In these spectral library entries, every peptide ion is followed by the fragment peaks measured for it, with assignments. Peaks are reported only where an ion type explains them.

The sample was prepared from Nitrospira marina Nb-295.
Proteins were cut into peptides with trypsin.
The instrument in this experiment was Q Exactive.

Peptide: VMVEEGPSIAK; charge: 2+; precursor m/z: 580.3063
201.123; 13 [y2-NH3] / 203.121; 100 [a2] / 218.149; 8 [y2] / 229.118; 12 [internal-VE] / 231.115; 57 [b2]
330.184; 5 [b3] / 331.232; 5 [y3] / 358.160; 3 [internal-VEE] / 360.157; 3 [internal-MVE] / 456.244; 2 [y9-H2O++]
515.318; 13 [y5] / 572.338; 31 [y6] / 683.371; 6 [y7-H2O] / 701.380; 26 [y7] / 812.414; 8 [y8-H2O]
830.422; 40 [y8] / 911.478; 2 [y9-H2O] / 929.491; 56 [y9] / 1060.531; 8 [y10]
Conf.: 99%